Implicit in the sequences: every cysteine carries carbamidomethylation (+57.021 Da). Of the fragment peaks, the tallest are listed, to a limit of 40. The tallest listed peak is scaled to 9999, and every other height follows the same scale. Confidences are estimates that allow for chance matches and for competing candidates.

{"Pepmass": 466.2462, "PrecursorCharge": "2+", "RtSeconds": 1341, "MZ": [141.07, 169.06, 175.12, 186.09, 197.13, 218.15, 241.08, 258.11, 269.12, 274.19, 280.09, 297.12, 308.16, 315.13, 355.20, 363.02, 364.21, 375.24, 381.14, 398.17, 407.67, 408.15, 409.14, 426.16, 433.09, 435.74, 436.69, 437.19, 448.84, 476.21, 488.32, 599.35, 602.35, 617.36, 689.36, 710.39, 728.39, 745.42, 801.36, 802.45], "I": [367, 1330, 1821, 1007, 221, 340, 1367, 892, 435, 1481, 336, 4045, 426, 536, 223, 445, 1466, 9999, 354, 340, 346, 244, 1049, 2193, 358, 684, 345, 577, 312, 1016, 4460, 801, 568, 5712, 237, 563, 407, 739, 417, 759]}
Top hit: EGQEITVR, confident, 99%
Elemental formula: C38H66N12O15
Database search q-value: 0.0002
Taxon: Dehalococcoides mccartyi
Ions assigned: 175.12 (y1), 274.19 (y2), 375.24 (y3), 488.32 (y4), 617.36 (y5), 745.42 (y6), 802.45 (y7), 315.13 (b3), 599.35 (y5-H2O), 728.39 (y6-NH3), 364.21 (y6-H2O++), 169.06 (b2-H2O), 297.12 (b3-H2O), 426.16 (b4-H2O), 186.09 (int GQ), 258.11 (int QE)

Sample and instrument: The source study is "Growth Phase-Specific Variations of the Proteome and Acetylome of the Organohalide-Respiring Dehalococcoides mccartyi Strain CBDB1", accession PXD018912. The material is from Dehalococcoides mccartyi CBDB1. The study examines how the proteome and the lysine acetylome of the organohalide-respiring bacterium Dehalococcoides mccartyi strain CBDB1 change across growth phases when it grows on 1,2,3-trichlorobenzene. Triplicate cultures were harvested in exponential and stationary phase. A second experiment also covered the inoculum and a control culture without electron acceptor, alongside transcript quantification of reductive dehalogenase genes. Experimental condition: strain: CBDB1; material: cells; medium: carbonate-buffered synthetic medium with acetate, hydrogen and 1,2,3-trichlorobenzene. Proteins were proteolysed with trypsin.